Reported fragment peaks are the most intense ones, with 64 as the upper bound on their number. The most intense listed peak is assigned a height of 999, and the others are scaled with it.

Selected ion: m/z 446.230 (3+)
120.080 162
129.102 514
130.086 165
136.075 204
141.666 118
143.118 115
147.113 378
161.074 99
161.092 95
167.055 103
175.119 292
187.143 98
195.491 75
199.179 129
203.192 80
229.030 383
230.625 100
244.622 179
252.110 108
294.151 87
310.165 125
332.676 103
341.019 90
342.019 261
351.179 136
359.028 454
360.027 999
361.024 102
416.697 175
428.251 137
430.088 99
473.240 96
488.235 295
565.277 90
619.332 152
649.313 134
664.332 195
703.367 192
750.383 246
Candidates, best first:
1. HNVHVMNISTGK 99%
Bonds covered: 8 of 11 | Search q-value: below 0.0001 | Protein: WD repeat-containing protein 13 (WDR13, Q9H1Z4) | Protein positions: 283-294 | Precursor neutral mass: 1335.668 Da | Residues whose order the peaks leave open: H1-N2, S9-G11
Peak identities: 129.102 (y1-H2O) | 130.086 (y1-NH3) | 147.113 (y1) | 244.622 (b4++) | 252.110 (b2) | 294.151 (b5++) | 351.179 (b3) | 416.697 (b7++) | 473.240 (b8++) | 488.235 (b4) | 619.332 (y6) | 750.383 (y7)

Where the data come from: Species of origin: Homo sapiens. Sample details: material: frontal cortex; clinical group: Alzheimer's disease. Cleavage enzyme: trypsin. MS instrument: Orbitrap Eclipse | fragmentation: HCD.